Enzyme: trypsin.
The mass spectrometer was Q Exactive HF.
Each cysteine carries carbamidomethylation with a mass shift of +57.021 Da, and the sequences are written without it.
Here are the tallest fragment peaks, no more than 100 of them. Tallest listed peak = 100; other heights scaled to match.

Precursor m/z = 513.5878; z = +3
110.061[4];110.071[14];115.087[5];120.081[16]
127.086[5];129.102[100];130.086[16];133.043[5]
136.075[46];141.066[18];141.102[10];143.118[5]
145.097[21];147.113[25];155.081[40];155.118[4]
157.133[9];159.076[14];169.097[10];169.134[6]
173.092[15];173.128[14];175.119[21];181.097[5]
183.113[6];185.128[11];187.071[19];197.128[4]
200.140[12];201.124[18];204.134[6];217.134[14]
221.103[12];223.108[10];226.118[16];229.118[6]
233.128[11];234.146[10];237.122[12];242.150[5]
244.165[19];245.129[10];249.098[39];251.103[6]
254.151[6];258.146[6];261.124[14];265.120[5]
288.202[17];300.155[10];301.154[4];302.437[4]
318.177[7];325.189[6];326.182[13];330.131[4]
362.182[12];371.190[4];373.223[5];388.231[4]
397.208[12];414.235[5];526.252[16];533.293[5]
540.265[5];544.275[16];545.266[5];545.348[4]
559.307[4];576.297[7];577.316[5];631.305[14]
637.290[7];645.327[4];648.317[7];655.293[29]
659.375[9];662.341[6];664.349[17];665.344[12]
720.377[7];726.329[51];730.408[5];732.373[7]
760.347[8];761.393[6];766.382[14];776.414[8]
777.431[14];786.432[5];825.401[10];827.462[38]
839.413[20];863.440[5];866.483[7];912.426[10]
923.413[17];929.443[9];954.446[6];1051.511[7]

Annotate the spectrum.
imm(F) at 120.081, y1-H2O at 129.102, y1-NH3 at 130.086, imm(Y) at 136.075, a2 at 145.097, y1 at 147.113, b2-H2O at 155.081, b2 at 173.092, y2 at 204.134, b3-H2O at 226.118, y3-NH3 at 301.154, y3 at 318.177, internal-PFK at 373.223, y9++ at 526.252, y5 at 544.275, y6 at 631.305, y11++ at 648.317, y7 at 760.347, b7-H2O at 761.393, y8 at 923.413, y9 at 1051.511

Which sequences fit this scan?
ATAPFKYESPENGK [99%]